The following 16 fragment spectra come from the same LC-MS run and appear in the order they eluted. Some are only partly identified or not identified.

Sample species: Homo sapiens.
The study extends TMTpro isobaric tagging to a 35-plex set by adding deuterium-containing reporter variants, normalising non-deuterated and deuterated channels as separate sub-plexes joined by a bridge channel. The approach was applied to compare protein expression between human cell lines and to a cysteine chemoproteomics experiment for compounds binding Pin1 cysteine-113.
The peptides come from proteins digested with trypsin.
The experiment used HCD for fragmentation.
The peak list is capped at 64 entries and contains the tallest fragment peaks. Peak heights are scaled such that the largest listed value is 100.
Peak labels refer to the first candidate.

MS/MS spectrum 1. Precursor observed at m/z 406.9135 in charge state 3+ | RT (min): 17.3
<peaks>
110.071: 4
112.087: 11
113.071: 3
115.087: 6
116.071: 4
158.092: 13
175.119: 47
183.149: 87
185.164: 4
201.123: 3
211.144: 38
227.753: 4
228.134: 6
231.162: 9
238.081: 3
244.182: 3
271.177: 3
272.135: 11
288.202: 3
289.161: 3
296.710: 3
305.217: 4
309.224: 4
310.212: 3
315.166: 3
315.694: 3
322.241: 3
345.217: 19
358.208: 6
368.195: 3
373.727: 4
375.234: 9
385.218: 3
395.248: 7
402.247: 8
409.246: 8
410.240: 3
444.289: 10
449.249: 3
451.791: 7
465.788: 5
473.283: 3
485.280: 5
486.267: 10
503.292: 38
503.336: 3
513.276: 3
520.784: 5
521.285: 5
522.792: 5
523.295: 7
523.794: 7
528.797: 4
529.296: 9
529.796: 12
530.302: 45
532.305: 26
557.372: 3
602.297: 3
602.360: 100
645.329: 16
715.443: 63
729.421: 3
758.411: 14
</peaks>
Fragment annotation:
175.119,y1 +R
289.161,y2 +N
402.247,y3 +I
473.283,y4 +A
530.302,y5 +G
645.329,y6 +D
758.411,y7 +L
231.162,b1^2+ +[TMTpro]-R
345.217,b3^2+ +LD
373.727,b4^2+ +G
409.246,b5^2+ +A
465.788,b6^2+ +I
158.092,y1-NH3
272.135,y2-NH3
385.218,y3-NH3
513.276,y5-NH3
557.372,b2-NH3
729.421,b4-NH3
112.087,R-NH3 immonium
305.217,intact tag
Peptide matches:
- [TMTpro]-RLDGAINR: 60%
- [TMTpro]-RLDGALNR: 35%
The I/L forms fit the peaks equally well.

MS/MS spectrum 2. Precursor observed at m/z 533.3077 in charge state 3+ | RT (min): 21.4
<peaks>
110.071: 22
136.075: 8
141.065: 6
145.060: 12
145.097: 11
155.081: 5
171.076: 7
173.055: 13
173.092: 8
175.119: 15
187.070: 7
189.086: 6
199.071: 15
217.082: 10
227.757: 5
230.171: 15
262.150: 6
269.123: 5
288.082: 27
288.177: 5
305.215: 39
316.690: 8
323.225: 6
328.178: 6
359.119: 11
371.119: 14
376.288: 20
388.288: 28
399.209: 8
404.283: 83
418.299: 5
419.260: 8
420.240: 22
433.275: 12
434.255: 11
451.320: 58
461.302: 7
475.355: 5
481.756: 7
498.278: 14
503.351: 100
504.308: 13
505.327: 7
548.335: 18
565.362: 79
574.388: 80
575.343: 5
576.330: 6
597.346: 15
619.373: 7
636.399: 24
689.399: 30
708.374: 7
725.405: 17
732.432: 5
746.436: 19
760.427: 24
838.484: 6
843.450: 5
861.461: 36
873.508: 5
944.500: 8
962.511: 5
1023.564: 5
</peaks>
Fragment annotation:
175.119,y1 +R
262.150,y2 +S
399.209,y3 +H
498.278,y4 +V
597.346,y5 +V
725.405,y6 +Q
838.484,y7 +L
1023.564,y10 +GGA
433.275,b1 +[TMTpro]-Q
504.308,b2 +A
575.343,b3 +A
760.427,b6 +GGA
873.508,b7 +L
708.374,y6-NH3
732.432,a6
110.071,H immonium
305.215,intact tag
Peptide matches:
- [TMTpro]-QAAGGALQVVHSR: 99%
Precursor error: -0.5 ppm
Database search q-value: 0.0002
Residues the ladder does not order: G4-A6

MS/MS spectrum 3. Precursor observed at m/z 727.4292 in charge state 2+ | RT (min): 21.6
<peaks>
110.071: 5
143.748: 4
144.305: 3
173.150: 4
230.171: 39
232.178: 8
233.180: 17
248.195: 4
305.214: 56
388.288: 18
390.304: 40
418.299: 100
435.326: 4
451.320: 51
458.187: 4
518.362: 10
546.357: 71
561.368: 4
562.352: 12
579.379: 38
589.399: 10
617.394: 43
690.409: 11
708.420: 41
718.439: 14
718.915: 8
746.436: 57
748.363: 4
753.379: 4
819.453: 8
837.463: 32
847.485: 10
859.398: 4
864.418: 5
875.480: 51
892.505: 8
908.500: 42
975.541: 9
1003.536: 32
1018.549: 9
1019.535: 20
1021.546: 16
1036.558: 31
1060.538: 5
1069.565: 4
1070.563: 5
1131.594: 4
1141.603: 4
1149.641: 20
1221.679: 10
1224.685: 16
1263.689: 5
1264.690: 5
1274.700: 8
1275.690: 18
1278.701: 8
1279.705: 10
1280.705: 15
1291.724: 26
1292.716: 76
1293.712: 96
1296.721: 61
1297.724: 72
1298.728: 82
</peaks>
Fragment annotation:
451.320,y1 +K[TMTpro]
579.379,y2 +Q
708.420,y3 +E
837.463,y4 +E
908.500,y5 +A
1036.558,y6 +Q
418.299,b1 +[TMTpro]-L
546.357,b2 +Q
617.394,b3 +A
746.436,b4 +E
875.480,b5 +E
1003.536,b6 +Q
561.368,y2-H2O
562.352,y2-NH3
690.409,y3-H2O
819.453,y4-H2O
1018.549,y6-H2O
1019.535,y6-NH3
390.304,a1
518.362,a2
589.399,a3
718.439,a4
847.485,a5
975.541,a6
718.915,parent-NH3^2+
458.187,internal QAEE
305.214,intact tag
Peptide matches:
- [TMTpro]-LQAEEQK[TMTpro]: 99%
Precursor error: +0.3 ppm
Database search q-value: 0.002
Residues the ladder does not order: none

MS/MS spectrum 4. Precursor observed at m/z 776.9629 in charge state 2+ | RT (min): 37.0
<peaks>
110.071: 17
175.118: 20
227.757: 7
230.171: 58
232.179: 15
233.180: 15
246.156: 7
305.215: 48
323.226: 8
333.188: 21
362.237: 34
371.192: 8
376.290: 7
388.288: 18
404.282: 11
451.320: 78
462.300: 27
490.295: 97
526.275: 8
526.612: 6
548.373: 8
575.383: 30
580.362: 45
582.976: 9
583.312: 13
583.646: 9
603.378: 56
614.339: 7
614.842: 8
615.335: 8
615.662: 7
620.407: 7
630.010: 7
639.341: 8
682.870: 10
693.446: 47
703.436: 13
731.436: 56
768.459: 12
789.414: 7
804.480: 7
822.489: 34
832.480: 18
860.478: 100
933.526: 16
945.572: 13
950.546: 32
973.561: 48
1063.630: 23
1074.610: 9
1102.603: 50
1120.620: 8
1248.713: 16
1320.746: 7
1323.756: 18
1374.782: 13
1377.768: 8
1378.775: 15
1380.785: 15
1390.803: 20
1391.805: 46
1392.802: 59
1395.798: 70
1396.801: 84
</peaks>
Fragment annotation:
451.320,y1 +K[TMTpro]
580.362,y2 +E
693.446,y3 +L
822.489,y4 +E
950.546,y5 +Q
1063.630,y6 +I
362.237,b1 +[TMTpro]-G
490.295,b2 +Q
603.378,b3 +I
731.436,b4 +Q
860.478,b5 +E
973.561,b6 +L
1102.603,b7 +E
804.480,y4-H2O
933.526,y5-NH3
462.300,a2
575.383,a3
703.436,a4
832.480,a5
945.572,a6
1074.610,a7
371.192,internal IQE
305.215,intact tag
Peptide matches:
- [TMTpro]-GQIQELEK[TMTpro]: 99%
Precursor error: -0.3 ppm
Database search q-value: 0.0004
Residues the ladder does not order: none

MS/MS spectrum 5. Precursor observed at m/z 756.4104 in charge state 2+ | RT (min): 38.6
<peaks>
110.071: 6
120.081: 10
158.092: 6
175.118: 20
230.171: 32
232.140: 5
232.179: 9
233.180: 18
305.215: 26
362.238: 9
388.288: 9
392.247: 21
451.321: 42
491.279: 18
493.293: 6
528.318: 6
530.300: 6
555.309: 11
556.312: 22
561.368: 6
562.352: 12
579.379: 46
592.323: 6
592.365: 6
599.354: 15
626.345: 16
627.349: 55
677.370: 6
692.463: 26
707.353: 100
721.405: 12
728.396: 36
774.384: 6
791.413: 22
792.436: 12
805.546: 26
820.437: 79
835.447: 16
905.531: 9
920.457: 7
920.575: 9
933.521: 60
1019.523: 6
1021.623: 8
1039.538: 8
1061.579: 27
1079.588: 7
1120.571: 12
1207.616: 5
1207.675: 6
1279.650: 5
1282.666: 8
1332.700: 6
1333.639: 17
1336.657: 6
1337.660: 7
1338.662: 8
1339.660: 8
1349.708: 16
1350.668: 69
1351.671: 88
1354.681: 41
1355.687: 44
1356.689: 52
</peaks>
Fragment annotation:
175.118,y1 +R
232.140,y2 +G
530.300,y5 +GQL
677.370,y6 +F
791.413,y7 +N
920.457,y8 +E
1019.523,y9 +V
1120.571,y10 +T
392.247,b1 +[TMTpro]-S
493.293,b2 +T
592.365,b3 +V
721.405,b4 +E
835.447,b5 +N
1039.538,b7 +FG
158.092,y1-NH3
774.384,y7-NH3
120.081,F immonium
305.215,intact tag
Peptide matches:
- [TMTpro]-STVENFGQLGR: 90%
Precursor error: -0.1 ppm
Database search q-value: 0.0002
Residues the ladder does not order: Q8-L9
Further peaks fit a co-eluting peptide: [TMTpro]-GETDLIQK[TMTpro] (2+, m/z 756.45): y1 451.321, b2 491.279, y2 579.379, b3 592.323, y3 692.463, b4 707.353, y4 805.546, b5 820.437, y5 920.575, b6 933.521, y6 1021.623, b7 1061.579

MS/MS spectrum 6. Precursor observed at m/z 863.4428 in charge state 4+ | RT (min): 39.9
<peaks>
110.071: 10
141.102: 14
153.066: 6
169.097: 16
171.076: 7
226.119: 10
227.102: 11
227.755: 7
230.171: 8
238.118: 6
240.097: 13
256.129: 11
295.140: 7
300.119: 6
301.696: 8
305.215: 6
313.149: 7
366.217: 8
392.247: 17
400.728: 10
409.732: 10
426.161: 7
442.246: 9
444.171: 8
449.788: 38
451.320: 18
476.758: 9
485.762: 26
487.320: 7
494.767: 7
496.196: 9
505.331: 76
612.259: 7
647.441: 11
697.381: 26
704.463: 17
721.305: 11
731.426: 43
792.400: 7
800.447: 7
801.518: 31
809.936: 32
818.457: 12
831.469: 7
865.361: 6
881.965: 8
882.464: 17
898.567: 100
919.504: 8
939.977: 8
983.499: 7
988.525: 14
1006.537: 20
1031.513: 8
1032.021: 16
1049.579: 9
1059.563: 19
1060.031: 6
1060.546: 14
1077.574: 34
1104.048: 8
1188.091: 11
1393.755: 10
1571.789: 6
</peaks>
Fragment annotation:
451.320,y1 +K[TMTpro]
647.441,y3 +PV
704.463,y4 +G
801.518,y5 +P
898.567,y6 +P
449.788,y6^2+
1393.755,y10
697.381,y10^2+
809.936,y12^2+ +PQ
881.965,y14^2+ +GS
1031.513,y17^2+ +PSD
1060.031,y18^2+ +G
392.247,b1 +[TMTpro]-S
505.331,b2 +L
731.426,b4 +PE
818.457,b5 +S
919.504,b6 +T
1006.537,b7 +S
1077.574,b8 +A
487.320,b2-H2O
800.447,b5-H2O
988.525,b7-H2O
1059.563,b8-H2O
1049.579,a8
141.102,internal AP-CO
169.097,internal AP
226.119,internal PQ
227.102,internal PE
238.118,internal SAP-H2O
256.129,internal SAP
295.140,internal SPQ-H2O
300.119,internal PSD
313.149,internal SPQ
444.171,internal PSDGS
496.196,internal PC[Carbamidomethyl]TH
721.305,internal PQPC[Carbamidomethyl]TH
110.071,H immonium
305.215,intact tag
1032.021,y17^2+ iso1
Peptide matches:
- [TMTpro]-SLPESTSAPASGPSDGSPQPC[Carbamidomethyl]THPPGPVK[TMTpro]: 99%
Precursor error: +1.1 ppm
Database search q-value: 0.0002
Residues the ladder does not order: P3-E4, P9-S11, P13-D15, G16-S17, P18-Q19, P20-H23, P27-V28

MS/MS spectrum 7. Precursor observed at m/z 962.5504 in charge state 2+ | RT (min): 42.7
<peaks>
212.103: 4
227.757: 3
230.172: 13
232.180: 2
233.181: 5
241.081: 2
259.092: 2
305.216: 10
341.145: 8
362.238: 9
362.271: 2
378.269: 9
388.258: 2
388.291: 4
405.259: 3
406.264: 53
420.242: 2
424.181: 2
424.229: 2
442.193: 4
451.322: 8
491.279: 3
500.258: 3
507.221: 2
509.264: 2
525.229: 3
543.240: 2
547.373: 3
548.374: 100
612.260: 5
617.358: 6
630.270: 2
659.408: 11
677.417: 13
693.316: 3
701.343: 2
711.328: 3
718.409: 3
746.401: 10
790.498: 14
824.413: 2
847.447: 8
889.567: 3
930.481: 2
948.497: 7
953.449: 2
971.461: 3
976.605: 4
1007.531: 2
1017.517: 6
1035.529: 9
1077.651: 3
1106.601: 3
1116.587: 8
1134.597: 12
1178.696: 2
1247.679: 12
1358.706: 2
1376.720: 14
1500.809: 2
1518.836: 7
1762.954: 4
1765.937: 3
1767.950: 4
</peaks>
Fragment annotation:
451.322,y1 +K[TMTpro]
548.374,y2 +P
677.417,y3 +E
790.498,y4 +L
889.567,y5 +V
976.605,y6 +S
1077.651,y7 +T
1178.696,y8 +T
1518.836,y11 +PNE
406.264,b1 +[TMTpro]-T
617.358,b3 +PN
746.401,b4 +E
847.447,b5 +T
948.497,b6 +T
1035.529,b7 +S
1134.597,b8 +V
1247.679,b9 +L
1376.720,b10 +E
659.408,y3-H2O
1500.809,y11-H2O
930.481,b6-H2O
1017.517,b7-H2O
1116.587,b8-H2O
1358.706,b10-H2O
378.269,a1
718.409,a4
1007.531,a7
1106.601,a8
212.103,internal PN
341.145,internal PNE
442.193,internal PNET
543.240,internal PNETT
630.270,internal PNETTS
305.216,intact tag
Peptide matches:
- [TMTpro]-TPNETTSVLEPK[TMTpro]: 99%
Precursor error: +2.7 ppm
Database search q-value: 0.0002
Residues the ladder does not order: P2-N3

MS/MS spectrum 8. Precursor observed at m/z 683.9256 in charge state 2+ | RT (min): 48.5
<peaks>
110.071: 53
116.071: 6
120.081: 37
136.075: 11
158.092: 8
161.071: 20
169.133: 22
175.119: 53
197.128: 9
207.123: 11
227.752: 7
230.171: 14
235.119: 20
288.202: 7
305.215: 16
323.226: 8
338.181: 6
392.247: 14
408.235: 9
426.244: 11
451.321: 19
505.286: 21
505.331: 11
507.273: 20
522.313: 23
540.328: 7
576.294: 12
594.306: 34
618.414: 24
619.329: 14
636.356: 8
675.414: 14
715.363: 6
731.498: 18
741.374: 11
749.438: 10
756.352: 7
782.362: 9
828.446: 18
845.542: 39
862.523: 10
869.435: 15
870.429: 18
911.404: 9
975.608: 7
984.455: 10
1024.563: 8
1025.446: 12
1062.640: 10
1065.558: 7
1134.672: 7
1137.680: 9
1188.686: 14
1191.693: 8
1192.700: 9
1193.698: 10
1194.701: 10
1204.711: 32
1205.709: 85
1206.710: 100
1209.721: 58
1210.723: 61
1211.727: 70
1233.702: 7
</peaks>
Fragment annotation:
175.119,y1 +R
288.202,y2 +L
522.313,y4 +PH
636.356,y5 +N
749.438,y6 +L
862.523,y7 +L
975.608,y8 +L
392.247,b1 +[TMTpro]-S
505.331,b2 +L
618.414,b3 +L
731.498,b4 +L
845.542,b5 +N
540.328,b7^2+ +PH
158.092,y1-NH3
408.235,y3-NH3
505.286,y4-NH3
619.329,y5-NH3
675.414,parent-NH3^2+
110.071,H immonium
305.215,intact tag
Peptide matches:
- [TMTpro]-SLLLNPHLR: 99%
Precursor error: -3.7 ppm
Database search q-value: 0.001
Residues the ladder does not order: P6-H7

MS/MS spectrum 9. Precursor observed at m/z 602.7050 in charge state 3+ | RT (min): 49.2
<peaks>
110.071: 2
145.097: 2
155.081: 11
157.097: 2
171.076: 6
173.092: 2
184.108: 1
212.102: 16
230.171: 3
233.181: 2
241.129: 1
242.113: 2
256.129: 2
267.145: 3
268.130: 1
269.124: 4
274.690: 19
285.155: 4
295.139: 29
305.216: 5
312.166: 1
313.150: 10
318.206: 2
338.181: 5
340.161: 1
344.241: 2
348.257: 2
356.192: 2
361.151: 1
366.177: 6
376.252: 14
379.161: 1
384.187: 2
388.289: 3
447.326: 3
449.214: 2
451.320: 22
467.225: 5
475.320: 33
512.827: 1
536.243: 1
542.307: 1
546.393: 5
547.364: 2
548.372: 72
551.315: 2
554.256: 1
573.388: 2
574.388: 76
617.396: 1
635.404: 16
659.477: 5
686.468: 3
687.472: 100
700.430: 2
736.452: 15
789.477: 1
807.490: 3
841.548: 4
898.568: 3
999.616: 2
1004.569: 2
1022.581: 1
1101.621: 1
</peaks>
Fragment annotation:
451.320,y1 +K[TMTpro]
548.372,y2 +P
274.690,y2^2+
635.404,y3 +S
318.206,y3^2+
736.452,y4 +T
807.490,y5 +A
1022.581,y8 +GGT
376.252,b1 +[TMTpro]-A
475.320,b2 +V
574.388,b3 +V
687.472,b4 +L
841.548,b6 +PG
898.568,b7 +G
999.616,b8 +T
617.396,y3-H2O
789.477,y5-H2O
1004.569,y8-H2O
1101.621,y9-H2O
551.315,y9-H2O^2+
348.257,a1
447.326,a2
546.393,a3
659.477,a4
145.097,internal TA-CO
155.081,internal PG
173.092,internal TA
212.102,internal PGG
313.150,internal PGGT
384.187,internal PGGTA
305.216,intact tag
Peptide matches:
- [TMTpro]-AVVLPGGTATSPK[TMTpro]: 99%
Precursor error: +1.3 ppm
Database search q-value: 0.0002
Residues the ladder does not order: none

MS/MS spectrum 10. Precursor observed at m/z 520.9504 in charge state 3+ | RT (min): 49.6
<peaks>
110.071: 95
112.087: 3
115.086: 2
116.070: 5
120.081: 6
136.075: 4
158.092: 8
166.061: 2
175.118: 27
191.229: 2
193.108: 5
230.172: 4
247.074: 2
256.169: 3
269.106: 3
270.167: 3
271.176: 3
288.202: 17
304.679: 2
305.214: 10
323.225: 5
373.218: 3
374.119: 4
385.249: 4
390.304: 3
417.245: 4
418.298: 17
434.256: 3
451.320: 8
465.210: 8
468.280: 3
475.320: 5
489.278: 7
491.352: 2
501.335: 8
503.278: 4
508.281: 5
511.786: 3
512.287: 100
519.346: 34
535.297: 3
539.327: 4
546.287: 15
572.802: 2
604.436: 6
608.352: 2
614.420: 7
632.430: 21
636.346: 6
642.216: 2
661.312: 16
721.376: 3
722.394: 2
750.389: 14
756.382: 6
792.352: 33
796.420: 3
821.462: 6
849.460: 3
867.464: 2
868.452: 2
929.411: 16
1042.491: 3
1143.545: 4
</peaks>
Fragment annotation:
175.118,y1 +R
288.202,y2 +L
417.245,y3 +E
546.287,y4 +E
661.312,y5 +D
792.352,y6 +M
929.411,y7 +H
465.210,y7^2+
1042.491,y8 +I
1143.545,y9 +T
418.298,b1 +[TMTpro]-L
519.346,b2 +T
632.430,b3 +I
385.249,b4^2+ +H
508.281,b6^2+ +MD
572.802,b7^2+ +E
158.092,y1-NH3
271.176,y2-NH3
501.335,b2-H2O
614.420,b3-H2O
390.304,a1
491.352,a2
604.436,a3
247.074,internal MD
269.106,internal HM
374.119,internal DEE
110.071,H immonium
112.087,R-NH3 immonium
305.214,intact tag
Peptide matches:
- [TMTpro]-LTIHMDEELR: 99%
Precursor error: -0.5 ppm
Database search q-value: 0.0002
Residues the ladder does not order: none

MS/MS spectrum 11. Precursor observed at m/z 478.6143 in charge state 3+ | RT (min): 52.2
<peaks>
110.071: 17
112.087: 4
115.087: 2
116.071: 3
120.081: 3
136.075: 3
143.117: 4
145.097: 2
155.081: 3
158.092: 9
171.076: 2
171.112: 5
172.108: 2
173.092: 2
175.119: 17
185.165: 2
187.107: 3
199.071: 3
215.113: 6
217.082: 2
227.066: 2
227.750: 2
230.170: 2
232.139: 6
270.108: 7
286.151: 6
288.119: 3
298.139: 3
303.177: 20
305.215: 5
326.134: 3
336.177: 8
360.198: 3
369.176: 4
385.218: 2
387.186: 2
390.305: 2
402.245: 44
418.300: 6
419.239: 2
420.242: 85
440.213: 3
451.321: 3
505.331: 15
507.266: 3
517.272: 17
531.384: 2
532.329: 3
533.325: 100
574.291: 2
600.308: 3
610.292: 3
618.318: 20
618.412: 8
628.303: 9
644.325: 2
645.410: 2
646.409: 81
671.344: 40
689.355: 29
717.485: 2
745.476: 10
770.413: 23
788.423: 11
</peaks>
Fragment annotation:
175.119,y1 +R
232.139,y2 +G
303.177,y3 +A
402.245,y4 +V
517.272,y5 +D
618.318,y6 +T
689.355,y7 +A
788.423,y8 +V
420.242,b1 +[TMTpro]-D
533.325,b2 +I
646.409,b3 +L
745.476,b4 +V
158.092,y1-NH3
215.113,y2-NH3
286.151,y3-NH3
385.218,y4-NH3
600.308,y6-H2O
671.344,y7-H2O
336.177,y7-H2O^2+
770.413,y8-H2O
505.331,a2
618.412,a3
717.485,a4
143.117,internal VA-CO
145.097,internal AT-CO
155.081,internal AT-H2O
171.112,internal VA
173.092,internal AT
199.071,internal TD-H2O
217.082,internal TD
270.108,internal ATD-H2O
288.119,internal ATD
387.186,internal VATD
112.087,R-NH3 immonium
305.215,intact tag
Peptide matches:
- [TMTpro]-DILVATDVAGR: 99%
Precursor error: +0.0 ppm
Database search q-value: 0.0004
Residues the ladder does not order: none

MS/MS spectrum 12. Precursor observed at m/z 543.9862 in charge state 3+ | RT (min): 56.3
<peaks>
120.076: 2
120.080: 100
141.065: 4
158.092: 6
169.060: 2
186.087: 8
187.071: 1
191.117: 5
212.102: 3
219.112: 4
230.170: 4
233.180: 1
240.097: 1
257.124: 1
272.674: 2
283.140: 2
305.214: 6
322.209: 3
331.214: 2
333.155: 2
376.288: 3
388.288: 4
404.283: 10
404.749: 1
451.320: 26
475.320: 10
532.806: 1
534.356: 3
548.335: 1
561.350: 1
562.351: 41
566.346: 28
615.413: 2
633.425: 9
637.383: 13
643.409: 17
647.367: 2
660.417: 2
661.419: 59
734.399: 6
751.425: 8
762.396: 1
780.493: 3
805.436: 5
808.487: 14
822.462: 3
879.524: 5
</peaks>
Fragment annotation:
451.320,y1 +K[TMTpro]
566.346,y2 +D
637.383,y3 +A
751.425,y4 +N
822.462,y5 +A
404.283,b1 +[TMTpro]-V
475.320,b2 +A
562.351,b3 +S
661.419,b4 +V
808.487,b5 +F
879.524,b6 +A
548.335,y2-H2O
734.399,y4-NH3
805.436,y5-NH3
643.409,b4-H2O
376.288,a1
534.356,a3
633.425,a4
780.493,a5
158.092,internal AN-CO
186.087,internal AN
187.071,internal AD
191.117,internal FA-CO
219.112,internal FA
257.124,internal ANA
333.155,internal FAN
120.080,F immonium
305.214,intact tag
Peptide matches:
- [TMTpro]-VASVFANADK[TMTpro]: 99%
Precursor error: -0.9 ppm
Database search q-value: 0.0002
Residues the ladder does not order: none

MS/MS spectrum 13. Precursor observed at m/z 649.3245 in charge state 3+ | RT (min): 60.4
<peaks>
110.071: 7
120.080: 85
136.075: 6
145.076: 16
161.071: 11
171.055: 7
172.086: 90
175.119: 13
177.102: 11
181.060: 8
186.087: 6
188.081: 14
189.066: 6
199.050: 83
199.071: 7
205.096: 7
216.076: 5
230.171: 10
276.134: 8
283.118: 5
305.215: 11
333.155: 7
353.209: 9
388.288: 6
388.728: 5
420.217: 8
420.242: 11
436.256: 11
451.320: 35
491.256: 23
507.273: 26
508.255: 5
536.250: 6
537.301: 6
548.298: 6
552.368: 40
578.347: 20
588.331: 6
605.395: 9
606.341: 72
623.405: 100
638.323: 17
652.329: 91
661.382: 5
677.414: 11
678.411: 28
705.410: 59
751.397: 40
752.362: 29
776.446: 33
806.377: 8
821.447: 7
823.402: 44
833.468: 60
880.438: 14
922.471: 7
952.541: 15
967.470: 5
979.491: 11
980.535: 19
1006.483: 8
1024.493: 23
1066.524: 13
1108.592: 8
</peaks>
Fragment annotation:
175.119,y1 +R
420.217,y4 +SSA
491.256,y5 +A
638.323,y6 +F
752.362,y7 +N
823.402,y8 +A
922.471,y9 +V
979.491,y10 +G
1066.524,y11 +S
436.256,b1 +[TMTpro]-M
537.301,b2 +T
652.329,b3 +D
751.397,b4 +V
880.438,b5 +E
967.470,b6 +S
1024.493,b7 +G
806.377,y8-NH3
1006.483,b7-H2O
333.155,internal ANF
120.080,F immonium
305.215,intact tag
Peptide matches:
- [TMTpro]-MTDVESGVANFASSAR: 99%
Precursor error: -1.0 ppm
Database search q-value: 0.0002
Residues the ladder does not order: S13-A15

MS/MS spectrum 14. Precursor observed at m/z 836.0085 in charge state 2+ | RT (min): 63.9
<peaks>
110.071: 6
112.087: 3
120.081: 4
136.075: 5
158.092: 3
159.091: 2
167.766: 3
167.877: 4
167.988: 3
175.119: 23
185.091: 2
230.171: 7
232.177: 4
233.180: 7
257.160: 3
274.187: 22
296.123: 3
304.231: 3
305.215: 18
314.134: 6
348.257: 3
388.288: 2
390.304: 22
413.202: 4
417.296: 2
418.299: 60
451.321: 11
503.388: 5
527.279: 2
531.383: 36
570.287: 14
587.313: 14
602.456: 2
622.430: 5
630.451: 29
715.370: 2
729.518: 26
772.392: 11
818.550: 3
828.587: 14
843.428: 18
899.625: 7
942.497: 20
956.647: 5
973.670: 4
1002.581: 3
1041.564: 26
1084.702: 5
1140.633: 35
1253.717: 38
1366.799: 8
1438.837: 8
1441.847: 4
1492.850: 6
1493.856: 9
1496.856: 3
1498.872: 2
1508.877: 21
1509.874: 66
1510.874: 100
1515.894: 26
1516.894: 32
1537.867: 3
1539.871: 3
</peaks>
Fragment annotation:
175.119,y1 +R
274.187,y2 +V
587.313,y5 +PSE
715.370,y6 +Q
772.392,y7 +G
843.428,y8 +A
942.497,y9 +V
1041.564,y10 +V
1140.633,y11 +V
1253.717,y12 +I
418.299,b1 +[TMTpro]-L
531.383,b2 +I
630.451,b3 +V
729.518,b4 +V
828.587,b5 +V
899.625,b6 +A
956.647,b7 +G
1084.702,b8 +Q
158.092,y1-NH3
257.160,y2-NH3
570.287,y5-NH3
390.304,a1
503.388,a2
602.456,a3
185.091,internal PS
296.123,internal PSE-H2O
314.134,internal PSE
413.202,internal PSEV
112.087,R-NH3 immonium
305.215,intact tag
Peptide matches:
- [TMTpro]-LIVVVAGQPSEVR: 99%
Precursor error: -1.6 ppm
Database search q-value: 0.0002
Residues the ladder does not order: P9-E11

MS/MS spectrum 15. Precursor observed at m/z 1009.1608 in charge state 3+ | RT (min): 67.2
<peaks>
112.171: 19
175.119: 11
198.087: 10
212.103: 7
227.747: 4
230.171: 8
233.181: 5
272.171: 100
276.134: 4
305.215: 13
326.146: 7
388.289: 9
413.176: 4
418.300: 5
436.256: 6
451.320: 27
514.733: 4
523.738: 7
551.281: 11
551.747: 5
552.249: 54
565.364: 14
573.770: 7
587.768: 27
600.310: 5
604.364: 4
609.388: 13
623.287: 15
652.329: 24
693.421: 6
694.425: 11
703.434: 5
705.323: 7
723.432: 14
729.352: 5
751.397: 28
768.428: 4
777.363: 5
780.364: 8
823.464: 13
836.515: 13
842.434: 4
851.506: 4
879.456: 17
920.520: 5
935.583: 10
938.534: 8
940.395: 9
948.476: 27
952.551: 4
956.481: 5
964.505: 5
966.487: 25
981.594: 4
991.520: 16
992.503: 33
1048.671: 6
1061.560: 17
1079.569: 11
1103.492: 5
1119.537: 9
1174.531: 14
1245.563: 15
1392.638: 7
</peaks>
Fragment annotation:
175.119,y1 +R
272.171,y2 +P
600.310,y5 +VND
729.352,y6 +E
842.434,y7 +L
956.481,y8 +N
1119.537,y9 +Y
436.256,b1 +[TMTpro]-M
551.281,b2 +D
652.329,b3 +T
751.397,b4 +V
879.456,b5 +Q
966.487,b6 +S
1079.569,b7 +I
948.476,b6-H2O
1061.560,b7-H2O
326.146,internal PNN
413.176,internal PNNS
305.215,intact tag
Peptide matches:
- [TMTpro]-MDTVQSIPNNSTNSLYNLEVNDPR: 90%
Precursor error: -5.9 ppm
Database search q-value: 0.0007
Residues the ladder does not order: P8-L15, V20-D22

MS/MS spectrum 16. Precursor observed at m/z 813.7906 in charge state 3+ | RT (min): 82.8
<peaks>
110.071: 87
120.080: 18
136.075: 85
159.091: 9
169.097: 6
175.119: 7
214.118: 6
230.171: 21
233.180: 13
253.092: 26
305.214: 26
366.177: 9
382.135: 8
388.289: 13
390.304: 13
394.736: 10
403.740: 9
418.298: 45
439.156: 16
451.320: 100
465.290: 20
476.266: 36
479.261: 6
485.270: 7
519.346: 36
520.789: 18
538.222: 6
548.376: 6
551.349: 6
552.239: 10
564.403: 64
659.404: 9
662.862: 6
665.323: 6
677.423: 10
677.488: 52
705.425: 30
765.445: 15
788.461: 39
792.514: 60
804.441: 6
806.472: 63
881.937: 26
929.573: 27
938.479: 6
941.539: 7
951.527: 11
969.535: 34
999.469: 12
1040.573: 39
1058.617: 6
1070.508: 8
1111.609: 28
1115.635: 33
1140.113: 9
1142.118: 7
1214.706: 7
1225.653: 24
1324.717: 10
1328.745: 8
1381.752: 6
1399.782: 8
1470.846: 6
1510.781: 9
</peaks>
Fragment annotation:
451.320,y1 +K[TMTpro]
564.403,y2 +L
677.488,y3 +L
792.514,y4 +D
929.573,y5 +H
465.290,y5^2+
1058.617,y6 +E
1115.635,y7 +G
1214.706,y8 +V
1328.745,y9 +N
1399.782,y10 +A
418.298,b1 +[TMTpro]-L
519.346,b2 +T
705.425,b3 +W
806.472,b4 +T
969.535,b5 +Y
1040.573,b6 +A
1111.609,b7 +A
1225.653,b8 +N
1324.717,b9 +V
1381.752,b10 +G
1510.781,b11 +E
881.937,b13^2+ +HD
938.479,b14^2+ +L
788.461,b4-H2O
951.527,b5-H2O
390.304,a1
677.423,a3
941.539,a5
214.118,internal NV
253.092,internal HD
366.177,internal HDL
382.135,internal EHD
439.156,internal GEHD
479.261,internal HDLL
110.071,H immonium
136.075,Y immonium
159.091,W immonium
305.214,intact tag
Peptide matches:
- [TMTpro]-LTWTYAANVGEHDLLK[TMTpro]: 99%
Precursor error: +1.8 ppm
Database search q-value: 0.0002
Residues the ladder does not order: none